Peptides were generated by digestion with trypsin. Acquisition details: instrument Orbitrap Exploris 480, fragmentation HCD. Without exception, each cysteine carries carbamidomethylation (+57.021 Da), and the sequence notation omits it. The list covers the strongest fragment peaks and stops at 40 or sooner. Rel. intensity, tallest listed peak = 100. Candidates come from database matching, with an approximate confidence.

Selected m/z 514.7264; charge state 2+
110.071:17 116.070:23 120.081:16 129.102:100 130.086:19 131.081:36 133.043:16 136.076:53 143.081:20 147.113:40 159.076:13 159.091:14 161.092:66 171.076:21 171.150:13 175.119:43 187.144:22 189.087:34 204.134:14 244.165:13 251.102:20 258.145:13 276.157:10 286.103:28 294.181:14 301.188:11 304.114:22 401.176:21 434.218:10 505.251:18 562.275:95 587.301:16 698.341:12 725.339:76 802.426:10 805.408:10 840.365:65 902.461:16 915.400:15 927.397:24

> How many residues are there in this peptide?
The peptide is 9 residues long.

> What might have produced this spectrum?
TSDYGAQMR
Chance of being right: 0.99

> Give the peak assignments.
y_1 +R 175.119, y_3 +QM 434.218, y_4 +A 505.251, y_5 +G 562.275, y_6 +Y 725.339, y_7 +D 840.365, y_8 +S 927.397, b_2 +TS 189.087, b_3 +D 304.114, b_2-18 171.076, b_3-18 286.103, a_2 161.092, Y immonium 136.076

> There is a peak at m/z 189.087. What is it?
m/z: 189.087 | Ion: b_2 | Description: the first 2 residues (TS), charge 1+

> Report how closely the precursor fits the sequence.
Calculation gives m/z 514.7269, hence an error of -1.0 ppm.